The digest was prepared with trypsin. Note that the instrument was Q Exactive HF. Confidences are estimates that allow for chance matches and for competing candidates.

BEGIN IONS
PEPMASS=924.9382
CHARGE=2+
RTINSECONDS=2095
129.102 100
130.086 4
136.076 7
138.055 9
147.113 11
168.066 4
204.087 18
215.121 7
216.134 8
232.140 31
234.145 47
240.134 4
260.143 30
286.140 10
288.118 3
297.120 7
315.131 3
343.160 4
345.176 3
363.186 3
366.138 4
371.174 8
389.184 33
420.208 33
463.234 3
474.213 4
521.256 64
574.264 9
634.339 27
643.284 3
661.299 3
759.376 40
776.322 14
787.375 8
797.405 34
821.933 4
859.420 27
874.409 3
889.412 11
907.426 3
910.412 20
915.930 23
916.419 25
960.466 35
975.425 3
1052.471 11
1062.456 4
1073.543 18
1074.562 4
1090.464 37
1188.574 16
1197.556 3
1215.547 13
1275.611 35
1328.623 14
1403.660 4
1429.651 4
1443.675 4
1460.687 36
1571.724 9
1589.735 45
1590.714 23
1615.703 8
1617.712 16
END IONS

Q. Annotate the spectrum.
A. y1 +K 147.113, y2 +S 234.145, y3 +E 363.186, y4 +G 420.208, y5 +T 521.256, y6 +I 634.339, y7 +Y 797.405, y8 +Y 960.466, y9 +I 1073.543, y10 +D 1188.574, y11 +S 1275.611, y12 +Q 1403.660, y13 +G 1460.687, y14 +E 1589.735, y15^2 +K 859.420, b2 +MK 260.143, b3 +E 389.184, b5 +GQ 574.264, b6 +S 661.299, b7 +D 776.322, b8 +I 889.412, b9 +Y 1052.471, b10 +Y 1215.547, b11 +I 1328.623, b12 +T 1429.651, y1-H2O 129.102, y1-NH3 130.086, y2-H2O 216.134, y3-H2O 345.176, y13-NH3 1443.675, y14-H2O 1571.724, b3-H2O 371.174, b6-H2O 643.284, parent-H2O^2 915.930, parent-NH3^2 916.419, internal TGE 288.118, internal EGQ-H2O 297.120, internal EGQ 315.131, imm. Y 136.076

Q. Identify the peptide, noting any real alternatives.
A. MKEGQSDIYYITGESK
Confidence in the match: 99%
Competing matches: -